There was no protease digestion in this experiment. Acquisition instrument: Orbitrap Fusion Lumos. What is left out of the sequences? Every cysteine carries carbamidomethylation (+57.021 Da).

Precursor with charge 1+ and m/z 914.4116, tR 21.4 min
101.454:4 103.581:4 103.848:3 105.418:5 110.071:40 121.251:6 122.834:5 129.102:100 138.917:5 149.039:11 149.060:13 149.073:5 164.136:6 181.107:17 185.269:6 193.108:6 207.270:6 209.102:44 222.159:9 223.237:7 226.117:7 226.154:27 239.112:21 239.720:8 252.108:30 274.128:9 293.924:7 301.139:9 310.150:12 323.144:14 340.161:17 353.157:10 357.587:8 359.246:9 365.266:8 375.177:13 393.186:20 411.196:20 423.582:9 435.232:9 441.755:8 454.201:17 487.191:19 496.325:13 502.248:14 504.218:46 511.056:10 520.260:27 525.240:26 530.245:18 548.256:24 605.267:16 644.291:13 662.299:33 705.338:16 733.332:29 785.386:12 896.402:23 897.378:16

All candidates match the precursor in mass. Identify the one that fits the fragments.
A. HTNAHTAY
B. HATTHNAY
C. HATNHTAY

Chosen: B (HATTHNAY).

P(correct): 0.99
Peak annotations: 504.22 = y4, 605.27 = y5 +T, 209.10 = b2 +HA, 310.15 = b3 +T, 411.20 = b4 +T, 548.26 = b5 +H, 662.30 = b6 +N, 733.33 = b7 +A, 487.19 = y4-NH3, 393.19 = b4-H2O, 530.25 = b5-H2O, 644.29 = b6-H2O, 181.11 = a2, 520.26 = a5, 705.34 = a7, 896.40 = parent-H2O, 897.38 = parent-NH3, 239.11 = internal TH, 252.11 = internal HN, 323.14 = internal HNA, 340.16 = internal TTH, 353.16 = internal THN, 454.20 = internal TTHN, 110.07 = imm. H